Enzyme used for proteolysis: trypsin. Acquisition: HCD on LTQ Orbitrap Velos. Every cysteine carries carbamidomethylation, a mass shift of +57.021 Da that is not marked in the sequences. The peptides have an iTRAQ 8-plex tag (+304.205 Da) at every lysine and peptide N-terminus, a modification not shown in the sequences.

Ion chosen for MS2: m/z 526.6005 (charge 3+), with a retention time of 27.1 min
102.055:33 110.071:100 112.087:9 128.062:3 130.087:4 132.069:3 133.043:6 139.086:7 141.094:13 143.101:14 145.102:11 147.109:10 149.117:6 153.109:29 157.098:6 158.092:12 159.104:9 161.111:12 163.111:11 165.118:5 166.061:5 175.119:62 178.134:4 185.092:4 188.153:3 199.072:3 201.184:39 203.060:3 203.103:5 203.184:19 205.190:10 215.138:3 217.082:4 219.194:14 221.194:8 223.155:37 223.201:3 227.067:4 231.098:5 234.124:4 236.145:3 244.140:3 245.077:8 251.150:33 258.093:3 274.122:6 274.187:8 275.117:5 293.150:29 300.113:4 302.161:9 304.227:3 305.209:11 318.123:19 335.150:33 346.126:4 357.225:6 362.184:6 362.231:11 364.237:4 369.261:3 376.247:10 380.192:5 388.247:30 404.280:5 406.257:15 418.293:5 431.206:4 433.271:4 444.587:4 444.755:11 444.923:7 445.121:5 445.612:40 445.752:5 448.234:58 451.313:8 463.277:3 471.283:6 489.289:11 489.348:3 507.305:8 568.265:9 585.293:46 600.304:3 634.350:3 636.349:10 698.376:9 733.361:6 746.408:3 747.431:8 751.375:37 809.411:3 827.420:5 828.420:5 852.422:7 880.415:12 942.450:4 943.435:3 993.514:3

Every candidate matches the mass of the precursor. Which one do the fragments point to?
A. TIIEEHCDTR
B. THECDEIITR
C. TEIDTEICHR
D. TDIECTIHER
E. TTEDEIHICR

Answer: E (TTEDEIHICR). Matched b and y ion counts: 2 for A, 3 for B, 5 for C, 3 for D and 14 for E.

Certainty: 99%
Fragment assignments:
  102.055 imm(E)
  110.071 imm(H)
  112.087 imm(R-NH3)
  133.043 imm(C(cam))
  158.092 y1-NH3
  175.119 y1
  203.103 internal-TE-CO
  217.082 internal-ED-CO
  223.155 internal-IH-CO
  227.067 internal-ED-H2O
  231.098 internal-TE
  245.077 internal-ED
  251.150 internal-IH
  274.122 internal-IC
  293.150 y4++
  305.209 whole tag
  318.123 y2-NH3
  335.150 y2
  346.126 internal-TED
  362.184 internal-EIH-H2O
  364.237 internal-IHI
  380.192 internal-EIH
  406.257 b1
  431.206 y3-NH3
  448.234 y3
  489.289 b2-H2O
  507.305 b2
  568.265 y4-NH3
  585.293 y4
  636.349 b3
  698.376 y5
  733.361 b4-H2O
  751.375 b4
  809.411 y6-H2O
  827.420 y6
  852.422 a5
  880.415 b5
  942.450 y7
  993.514 b6